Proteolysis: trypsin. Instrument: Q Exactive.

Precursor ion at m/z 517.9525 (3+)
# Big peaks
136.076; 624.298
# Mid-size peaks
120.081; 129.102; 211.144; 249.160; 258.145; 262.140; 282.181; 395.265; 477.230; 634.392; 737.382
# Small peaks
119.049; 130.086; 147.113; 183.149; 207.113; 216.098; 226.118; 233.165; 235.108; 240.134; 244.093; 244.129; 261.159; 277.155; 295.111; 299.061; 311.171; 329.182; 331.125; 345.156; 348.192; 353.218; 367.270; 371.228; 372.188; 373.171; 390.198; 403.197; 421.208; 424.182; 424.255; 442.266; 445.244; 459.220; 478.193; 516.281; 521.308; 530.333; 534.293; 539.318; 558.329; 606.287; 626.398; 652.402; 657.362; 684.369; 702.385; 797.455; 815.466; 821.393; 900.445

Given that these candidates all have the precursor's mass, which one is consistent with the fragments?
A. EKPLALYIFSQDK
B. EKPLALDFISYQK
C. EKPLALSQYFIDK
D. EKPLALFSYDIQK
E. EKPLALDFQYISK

A = EKPLALYIFSQDK. Compare the matched b and y ions: 11 for A, 5 for B, 6 for C, 5 for D and 5 for E.

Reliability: highly likely
Assignments: 136.08 -> imm(Y); 624.30 -> y5+; 477.23 -> y4+; 120.08 -> imm(F); 282.18 -> int(PLA); 737.38 -> y6+; 262.14 -> y2+; 129.10 -> y1-H2O+; 249.16 -> int(LY-CO); 395.27 -> int(PLAL); 258.15 -> b2+; 634.39 -> b6-H2O+; 211.14 -> int(PL); 797.46 -> b7-H2O+; 373.17 -> y3-NH3+; 652.40 -> b6+; 900.45 -> y7+; 183.15 -> int(PL-CO); 815.47 -> b7+; 147.11 -> y1+; 558.33 -> int(PLALY); 539.32 -> b5+; 372.19 -> y3-H2O+; 331.13 -> int(SQD); 521.31 -> b5-H2O+; 390.20 -> y3+; 240.13 -> b2-H2O+; 606.29 -> y5-H2O+; 478.19 -> int(FSQD); 277.16 -> int(LY); 261.16 -> b5-H2O++; 244.09 -> int(QD); 216.10 -> int(SQ); 130.09 -> y1-NH3+; 235.11 -> int(FS); 207.11 -> int(FS-CO); 244.13 -> y2-H2O+; 459.22 -> y4-H2O+; 348.19 -> int(ALY)